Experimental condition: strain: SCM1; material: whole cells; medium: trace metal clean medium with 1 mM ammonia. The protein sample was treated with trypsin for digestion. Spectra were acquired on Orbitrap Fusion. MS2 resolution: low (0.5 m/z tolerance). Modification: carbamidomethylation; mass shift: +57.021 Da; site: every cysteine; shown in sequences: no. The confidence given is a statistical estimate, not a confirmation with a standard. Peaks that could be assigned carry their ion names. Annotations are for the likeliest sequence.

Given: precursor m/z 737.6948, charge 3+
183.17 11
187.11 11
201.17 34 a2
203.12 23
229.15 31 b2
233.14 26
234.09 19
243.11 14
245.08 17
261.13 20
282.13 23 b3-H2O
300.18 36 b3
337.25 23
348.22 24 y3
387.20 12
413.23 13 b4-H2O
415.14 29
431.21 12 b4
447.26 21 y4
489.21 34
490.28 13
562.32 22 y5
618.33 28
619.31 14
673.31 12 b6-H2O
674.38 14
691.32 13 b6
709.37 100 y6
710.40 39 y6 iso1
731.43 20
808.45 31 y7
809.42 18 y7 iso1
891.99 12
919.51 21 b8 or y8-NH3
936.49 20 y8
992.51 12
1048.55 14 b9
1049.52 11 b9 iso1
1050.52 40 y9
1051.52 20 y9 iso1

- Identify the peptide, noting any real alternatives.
  EVAMPYIDEINQVFDVNSK (99%)

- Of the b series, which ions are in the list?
  b2, b3, b4, b6 and b9.

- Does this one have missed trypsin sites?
  Zero missed sites.